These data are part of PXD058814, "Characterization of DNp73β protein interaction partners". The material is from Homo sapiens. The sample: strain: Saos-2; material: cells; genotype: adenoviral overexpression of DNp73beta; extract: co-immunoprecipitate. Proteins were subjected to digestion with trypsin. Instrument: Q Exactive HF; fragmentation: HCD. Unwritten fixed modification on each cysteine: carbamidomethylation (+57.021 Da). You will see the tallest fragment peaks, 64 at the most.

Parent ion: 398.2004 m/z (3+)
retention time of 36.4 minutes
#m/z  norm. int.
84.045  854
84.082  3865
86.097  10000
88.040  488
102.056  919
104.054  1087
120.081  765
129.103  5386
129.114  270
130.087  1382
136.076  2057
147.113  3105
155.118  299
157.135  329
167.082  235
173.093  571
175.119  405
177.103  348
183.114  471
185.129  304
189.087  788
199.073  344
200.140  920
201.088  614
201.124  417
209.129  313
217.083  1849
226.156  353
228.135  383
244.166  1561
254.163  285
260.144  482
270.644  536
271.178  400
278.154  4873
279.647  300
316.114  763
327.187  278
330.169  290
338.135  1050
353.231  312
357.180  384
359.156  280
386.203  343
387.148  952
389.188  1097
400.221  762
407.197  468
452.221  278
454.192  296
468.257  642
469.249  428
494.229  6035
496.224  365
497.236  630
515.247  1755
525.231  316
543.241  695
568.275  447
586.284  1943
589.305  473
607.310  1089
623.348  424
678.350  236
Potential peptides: {"AKAEDALSEMK": 0.99}
Mods: none
Chemical formula: C49H85N13O19S
Calculated monoisotopic mass: 1191.5805 Da
Precursor error: -1.0 ppm
Bonds covered: 9 of 10
From protein: Ankycorbin (RAI14, Q9P0K7)
Position in protein: 693-703
Measured neutral mass: 1191.579 Da
Residues the ladder does not order: A1-K2
Peak labels:
84.045: imm(E-18)
84.082: imm(K-17)
86.097: imm(L/I)
88.040: imm(D)
102.056: imm(E)
104.054: imm(M)
129.103: y1-18
130.087: y1-17
147.113: y1
157.135: internal AL-28
173.093: internal AE-28
183.114: b2-17
185.129: internal AL
189.087: internal SE-28
199.073: internal SE-18
200.140: b2
201.088: internal AE
201.124: internal LS
217.083: internal SE
260.144: y2-18
271.178: b3
278.154: y2
316.114: internal AED
330.169: internal LSE
389.188: y3-18
400.221: b4
407.197: y3
494.229: y4
497.236: y9^2
515.247: b5
568.275: b6-18
586.284: b6
589.305: y5-18
607.310: y5
678.350: y6